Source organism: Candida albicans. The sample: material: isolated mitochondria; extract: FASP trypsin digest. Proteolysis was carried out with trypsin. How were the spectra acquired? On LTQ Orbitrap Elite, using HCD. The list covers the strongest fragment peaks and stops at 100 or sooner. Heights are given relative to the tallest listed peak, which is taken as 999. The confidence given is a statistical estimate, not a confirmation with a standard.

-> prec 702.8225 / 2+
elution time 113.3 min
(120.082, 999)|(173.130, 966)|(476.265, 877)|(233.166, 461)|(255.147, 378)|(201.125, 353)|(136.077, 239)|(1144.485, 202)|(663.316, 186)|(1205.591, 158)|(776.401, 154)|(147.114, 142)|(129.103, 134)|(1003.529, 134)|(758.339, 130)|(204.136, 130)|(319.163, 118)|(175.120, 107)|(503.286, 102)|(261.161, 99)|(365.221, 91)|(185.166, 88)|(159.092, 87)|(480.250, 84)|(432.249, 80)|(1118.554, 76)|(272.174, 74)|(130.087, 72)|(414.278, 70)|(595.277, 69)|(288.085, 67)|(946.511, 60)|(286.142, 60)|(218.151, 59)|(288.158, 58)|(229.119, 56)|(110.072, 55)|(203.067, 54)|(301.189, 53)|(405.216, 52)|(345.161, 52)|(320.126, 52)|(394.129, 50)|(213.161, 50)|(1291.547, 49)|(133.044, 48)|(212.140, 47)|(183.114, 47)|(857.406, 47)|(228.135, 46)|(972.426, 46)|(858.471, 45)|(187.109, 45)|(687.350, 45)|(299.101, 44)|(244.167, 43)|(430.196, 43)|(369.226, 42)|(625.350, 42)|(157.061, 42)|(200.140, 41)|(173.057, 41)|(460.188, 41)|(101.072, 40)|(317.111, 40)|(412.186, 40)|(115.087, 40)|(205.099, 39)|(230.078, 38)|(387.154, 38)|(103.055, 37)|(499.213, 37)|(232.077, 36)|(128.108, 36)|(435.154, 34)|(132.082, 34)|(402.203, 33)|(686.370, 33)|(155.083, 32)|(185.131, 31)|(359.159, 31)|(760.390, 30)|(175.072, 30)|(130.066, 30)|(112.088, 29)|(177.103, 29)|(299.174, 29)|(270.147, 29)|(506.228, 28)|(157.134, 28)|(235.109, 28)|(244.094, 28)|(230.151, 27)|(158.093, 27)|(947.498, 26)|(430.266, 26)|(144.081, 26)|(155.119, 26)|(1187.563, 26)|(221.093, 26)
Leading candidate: LFGDDVYN(deam)DFAK
Certainty: 0.99
Not ruled out: none
Modified residues: deamidation on N8
Matched intensity: 37%
Bond coverage: 10 of 11
Precursor neutral mass: 1403.630 Da
Ion assignments: y1 147.114, y2 218.151, y3 365.221, y4 480.250, y5 595.277, y6 758.339, y7 857.406, y8 972.426, y10 1144.485, y11 1291.547, b2 261.161, y1-H2O 129.103, y1-NH3 130.087, y2-H2O 200.140, y2-NH3 201.125, a2 233.166, int(GDD) 288.085, int(FGD) 320.126, int(GDDV) 387.154, int(YN(deam)D) 394.129, int(FGDD) 435.154, imm F 120.082, imm Y 136.077